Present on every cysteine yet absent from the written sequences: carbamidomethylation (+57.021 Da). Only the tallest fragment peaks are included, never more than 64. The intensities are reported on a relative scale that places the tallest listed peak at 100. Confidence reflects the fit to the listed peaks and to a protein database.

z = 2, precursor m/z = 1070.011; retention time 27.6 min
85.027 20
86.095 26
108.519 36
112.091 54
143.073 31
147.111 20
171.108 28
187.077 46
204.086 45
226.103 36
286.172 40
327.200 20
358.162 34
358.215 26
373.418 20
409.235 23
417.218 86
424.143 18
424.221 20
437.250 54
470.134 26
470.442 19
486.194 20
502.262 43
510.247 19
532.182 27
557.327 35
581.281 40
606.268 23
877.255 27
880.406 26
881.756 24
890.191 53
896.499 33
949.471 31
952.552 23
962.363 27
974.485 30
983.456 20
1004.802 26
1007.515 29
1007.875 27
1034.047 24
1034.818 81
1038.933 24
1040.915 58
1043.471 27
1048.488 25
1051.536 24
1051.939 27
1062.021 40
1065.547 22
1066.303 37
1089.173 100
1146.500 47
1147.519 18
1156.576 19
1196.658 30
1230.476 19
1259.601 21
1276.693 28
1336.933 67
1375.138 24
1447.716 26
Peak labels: 86.095 (immonium L/I) | 417.218 (b4) | 510.247 (y4) | 581.281 (y5) | 880.406 (b8) | 983.456 (y9) | 1146.500 (y10) | 1156.576 (b10) | 1259.601 (y11)
Likeliest peptide: MTIAAYQTLYESSVAFGMR [good]
Molecular formula: C95H147N23O29S2
Share of listed intensity explained: 14%
Bonds covered: 6 of 18
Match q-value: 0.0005
Source protein: Axonemal dynein light intermediate polypeptide 1 (DNALI1, F7DKP4)
Location: 158-176
Organism: Equus caballus
Observed mass: 2138.007 Da

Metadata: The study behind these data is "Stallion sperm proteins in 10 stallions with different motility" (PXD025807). The sample material stems from Equus caballus. Conditions of this sample: material: spermatozoa; method: reversed-phase UHPLC, positive ESI, Q-TOF, auto MS/MS, label-free. Protein cleavage by trypsin. Fragmentation used: CID.